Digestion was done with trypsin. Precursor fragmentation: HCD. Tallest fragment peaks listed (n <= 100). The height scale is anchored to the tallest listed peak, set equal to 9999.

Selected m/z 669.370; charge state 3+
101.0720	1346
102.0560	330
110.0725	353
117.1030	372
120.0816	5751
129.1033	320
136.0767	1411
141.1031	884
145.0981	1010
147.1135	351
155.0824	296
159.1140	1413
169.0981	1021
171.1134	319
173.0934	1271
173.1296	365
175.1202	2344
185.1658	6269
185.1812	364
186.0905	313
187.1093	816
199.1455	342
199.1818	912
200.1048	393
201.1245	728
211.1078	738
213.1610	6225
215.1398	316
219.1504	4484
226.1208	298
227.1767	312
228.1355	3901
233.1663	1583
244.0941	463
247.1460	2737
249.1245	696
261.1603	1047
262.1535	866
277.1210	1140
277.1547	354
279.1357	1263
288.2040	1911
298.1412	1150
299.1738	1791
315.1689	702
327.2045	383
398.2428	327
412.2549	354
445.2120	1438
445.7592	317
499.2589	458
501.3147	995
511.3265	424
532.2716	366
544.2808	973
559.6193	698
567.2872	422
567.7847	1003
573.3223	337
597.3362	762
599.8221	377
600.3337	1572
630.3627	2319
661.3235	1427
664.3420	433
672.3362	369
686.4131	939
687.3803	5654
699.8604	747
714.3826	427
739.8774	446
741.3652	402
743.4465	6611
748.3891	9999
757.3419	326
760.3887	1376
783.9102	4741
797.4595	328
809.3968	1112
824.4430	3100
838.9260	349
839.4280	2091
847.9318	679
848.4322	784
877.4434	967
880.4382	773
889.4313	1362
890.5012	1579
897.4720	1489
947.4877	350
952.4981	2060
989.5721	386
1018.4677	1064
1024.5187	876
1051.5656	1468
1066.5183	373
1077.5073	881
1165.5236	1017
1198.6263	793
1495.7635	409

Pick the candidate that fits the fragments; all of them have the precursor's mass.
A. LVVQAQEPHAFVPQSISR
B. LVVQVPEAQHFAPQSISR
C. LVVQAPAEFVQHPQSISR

(C)

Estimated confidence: 0.99
Annotation:
| m/z | ion |
|---|---|
| 101.0720 | immonium Q |
| 102.0560 | immonium E |
| 110.0725 | immonium H |
| 120.0816 | immonium F |
| 141.1031 | internal AP-CO |
| 169.0981 | internal AP |
| 173.1296 | internal SI-CO |
| 175.1202 | y1 |
| 185.1658 | a2 |
| 199.1455 | internal VV |
| 200.1048 | internal QA |
| 201.1245 | internal SI |
| 213.1610 | b2 |
| 219.1504 | internal FV-CO |
| 226.1208 | internal PQ |
| 228.1355 | internal VQ |
| 247.1460 | internal FV |
| 249.1245 | internal EF-CO |
| 262.1535 | y2 |
| 277.1210 | internal EF |
| 298.1412 | internal PAE |
| 299.1738 | internal VQA |
| 327.2045 | internal VVQ |
| 398.2428 | internal VVQA |
| 445.2120 | internal PAEF |
| 511.3265 | b5 |
| 544.2808 | internal PAEFV |
| 599.8221 | y10^2+ |
| 664.3420 | y11^2+ |
| 672.3362 | internal PAEFVQ |
| 687.3803 | y6 |
| 699.8604 | y12^2+ |
| 739.8774 | y13-NH3^2+ |
| 748.3891 | y13^2+ |
| 783.9102 | y14^2+ |
| 824.4430 | y7 |
| 838.9260 | y15-H2O^2+ |
| 839.4280 | y15-NH3^2+ |
| 847.9318 | y15^2+ |
| 848.4322 | y15^2+ iso1 |
| 897.4720 | y16^2+ |
| 952.4981 | y8 |
| 1051.5656 | y9 |
| 1198.6263 | y10 |
| 1495.7635 | y13 |